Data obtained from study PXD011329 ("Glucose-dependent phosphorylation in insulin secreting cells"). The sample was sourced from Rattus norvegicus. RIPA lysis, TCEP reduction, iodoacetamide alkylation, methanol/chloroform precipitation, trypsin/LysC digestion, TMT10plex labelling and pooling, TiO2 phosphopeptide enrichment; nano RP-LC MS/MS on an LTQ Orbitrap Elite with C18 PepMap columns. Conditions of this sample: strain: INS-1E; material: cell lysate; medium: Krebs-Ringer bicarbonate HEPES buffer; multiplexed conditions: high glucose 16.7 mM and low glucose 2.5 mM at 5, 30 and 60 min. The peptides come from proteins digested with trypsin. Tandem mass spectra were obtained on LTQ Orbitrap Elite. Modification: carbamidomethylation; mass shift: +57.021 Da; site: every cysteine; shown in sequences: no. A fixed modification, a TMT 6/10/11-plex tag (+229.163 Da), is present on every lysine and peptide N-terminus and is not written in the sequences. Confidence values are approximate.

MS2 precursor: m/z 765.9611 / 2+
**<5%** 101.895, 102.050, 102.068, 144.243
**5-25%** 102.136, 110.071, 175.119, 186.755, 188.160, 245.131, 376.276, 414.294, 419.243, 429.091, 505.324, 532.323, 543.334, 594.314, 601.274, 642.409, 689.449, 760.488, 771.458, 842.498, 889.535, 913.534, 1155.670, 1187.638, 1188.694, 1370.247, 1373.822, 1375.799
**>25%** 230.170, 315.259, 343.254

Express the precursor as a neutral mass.
The value is 1529.908 Da, the product of (m/z − 1.00728) and 2.

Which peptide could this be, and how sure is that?
1. LAEVEAALEK, 0.99

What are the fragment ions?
[(376.276, "y1"), (505.324, "y2"), (689.449, "y4"), (760.488, "y5"), (889.535, "y6"), (1188.694, "y9"), (343.254, "b1"), (414.294, "b2"), (543.334, "b3"), (642.409, "b4"), (771.458, "b5"), (842.498, "b6"), (913.534, "b7"), (1155.670, "b9"), (315.259, "a1")]

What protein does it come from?
Plectin (Plec, P30427), residues 1502 to 1511.

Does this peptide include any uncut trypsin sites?
There are none.

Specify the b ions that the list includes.
b1, b2, b3, b4, b5, b6, b7 and b9.